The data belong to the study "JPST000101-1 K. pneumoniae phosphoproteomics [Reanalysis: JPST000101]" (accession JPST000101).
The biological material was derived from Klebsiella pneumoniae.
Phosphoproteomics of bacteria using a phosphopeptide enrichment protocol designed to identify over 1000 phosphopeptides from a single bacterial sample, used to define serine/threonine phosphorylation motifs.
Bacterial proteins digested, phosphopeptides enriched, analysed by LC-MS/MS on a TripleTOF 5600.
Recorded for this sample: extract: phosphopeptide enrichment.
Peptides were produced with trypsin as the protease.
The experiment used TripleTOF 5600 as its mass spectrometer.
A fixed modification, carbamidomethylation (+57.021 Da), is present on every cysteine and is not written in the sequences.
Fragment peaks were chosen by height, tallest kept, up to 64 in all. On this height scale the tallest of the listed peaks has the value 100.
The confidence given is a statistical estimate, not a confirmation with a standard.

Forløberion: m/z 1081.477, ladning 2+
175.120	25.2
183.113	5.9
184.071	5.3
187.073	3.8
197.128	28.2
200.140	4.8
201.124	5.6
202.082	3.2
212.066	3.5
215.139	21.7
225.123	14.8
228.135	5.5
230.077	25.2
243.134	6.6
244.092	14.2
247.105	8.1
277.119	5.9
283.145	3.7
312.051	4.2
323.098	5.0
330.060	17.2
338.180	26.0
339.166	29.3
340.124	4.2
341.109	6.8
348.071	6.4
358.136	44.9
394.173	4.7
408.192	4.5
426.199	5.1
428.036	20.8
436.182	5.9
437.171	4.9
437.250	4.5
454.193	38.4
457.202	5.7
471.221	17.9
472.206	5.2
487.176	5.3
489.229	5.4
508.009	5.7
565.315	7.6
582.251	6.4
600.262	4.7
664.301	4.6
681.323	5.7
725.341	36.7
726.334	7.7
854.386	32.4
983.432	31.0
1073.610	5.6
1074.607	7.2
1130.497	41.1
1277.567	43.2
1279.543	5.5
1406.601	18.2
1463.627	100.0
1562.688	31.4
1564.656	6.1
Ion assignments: 175.120: y(1) +R, 338.180: y(2) +Y, 437.250: y(3) +V, 565.315: y(4) +Q, 725.341: y(5) +C, 854.386: y(6) +E, 983.432: y(7) +E, 1130.497: y(8) +F, 1277.567: y(9) +F, 1406.601: y(10) +E, 1463.627: y(11) +G, 1562.688: y(12) +V, 243.134: b(2) +EI, 472.206: b(4) +ND, 600.262: b(5) +Q, 225.123: b(2)-H2O, 339.166: b(3)-H2O, 454.193: b(4)-H2O, 582.251: b(5)-H2O, 681.323: b(6)-H2O, 215.139: a(2), 187.073: internal GE, 200.140: internal IN-CO, 202.082: internal ND-CO, 228.135: internal IN, 230.077: internal ND, 244.092: internal DQ, 277.119: internal EF, 358.136: internal NDQ, 457.202: internal NDQV, 471.221: internal INDQ
Candidate: EINDQVGEFFEECQVYR (high, 99%)
PTMs: only the fixed ones
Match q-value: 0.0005
Measured neutral mass: 2160.939 Da